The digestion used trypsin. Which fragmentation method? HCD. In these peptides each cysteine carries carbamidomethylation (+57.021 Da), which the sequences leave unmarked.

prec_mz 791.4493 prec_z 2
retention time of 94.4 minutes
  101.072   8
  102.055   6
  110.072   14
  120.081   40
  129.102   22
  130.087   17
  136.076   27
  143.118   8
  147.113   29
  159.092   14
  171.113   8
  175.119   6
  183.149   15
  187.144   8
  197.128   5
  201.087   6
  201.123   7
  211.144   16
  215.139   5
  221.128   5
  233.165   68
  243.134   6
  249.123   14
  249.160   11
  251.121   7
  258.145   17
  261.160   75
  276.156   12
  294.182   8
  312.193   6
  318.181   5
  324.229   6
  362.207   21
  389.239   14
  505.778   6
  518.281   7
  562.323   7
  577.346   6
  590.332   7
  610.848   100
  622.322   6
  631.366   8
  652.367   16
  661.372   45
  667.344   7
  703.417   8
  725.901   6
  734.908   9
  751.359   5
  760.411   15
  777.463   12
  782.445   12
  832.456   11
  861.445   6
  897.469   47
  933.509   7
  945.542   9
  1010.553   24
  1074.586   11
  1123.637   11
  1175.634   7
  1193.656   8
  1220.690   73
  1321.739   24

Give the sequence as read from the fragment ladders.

Precursor: m/z 791.4493; charge: 2+; neutral mass: 1580.884 Da.

From a start of water plus a proton (19.018), the y ions read from the C-terminal end:
y1 147.113: +128.095 = K
y2 276.156: +129.043 = E
y3 389.239: +113.083 = L/I
y4 518.281: +129.042 = E
y5 631.366: +113.085 = L/I
y6 760.411: +129.045 = a gap consistent with E
y7 897.469: +137.058 = H
y8 1010.553: +113.084 = L/I
y9 1123.637: +113.084 = L/I
y10 1220.690: +97.053 = P
y11 1321.739: +101.049 = T
How far from the last y ion to MH+? 260.15 = a mass that would fit F + L/I

b ions, from the N-terminus, starting at a proton (1.007):
b2 261.160: +260.153 = a mass that would fit F + L/I
b3 362.207: +101.047 = T
b? 1193.656: +831.449 = a stretch that the mass alone does not identify
Step from the last b ion to MH+ less water: 370.22 = a stretch that the mass alone does not identify

These steps get as far as [260.153]TPLLH[129.045]LELEK, leaving the gaps open. Mass does not tell L from I, so L stands for either.

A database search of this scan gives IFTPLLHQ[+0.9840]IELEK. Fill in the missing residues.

Gap 260.153 -> IF (260.152)
Gap 129.045 -> Q[+0.9840] (129.043)
Peptide mass: 1580.881 Da (calculated).

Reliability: confident
Peak annotations: 147.113 (y1); 276.156 (y2); 389.239 (y3); 518.281 (y4); 631.366 (y5); 760.411 (y6); 897.469 (y7); 1010.553 (y8); 505.778 (y8^2+); 1123.637 (y9); 562.323 (y9^2+); 1220.690 (y10); 610.848 (y10^2+); 1321.739 (y11); 661.372 (y11^2+); 734.908 (y12^2+); 261.160 (b2); 362.207 (b3); 1193.656 (b10); 129.102 (y1-18); 130.087 (y1-17); 258.145 (y2-18); 652.367 (y11-18^2+); 725.901 (y12-18^2+); 233.165 (a2); 782.445 (parent-18^2+); 183.149 (int(PL-28)); 211.144 (int(PL)); 215.139 (int(Q[+0.9840]I-28)); 221.128 (int(FT-28)); 243.134 (int(Q[+0.9840]I)); 249.123 (int(FT)); 294.182 (int(TPL-18)); 312.193 (int(TPL)); 324.229 (int(PLL)); 590.332 (int(PLLHQ[+0.9840])); 703.417 (int(PLLHQ[+0.9840]I)); 102.055 (Imm-E); 110.072 (Imm-H); 120.081 (Imm-F)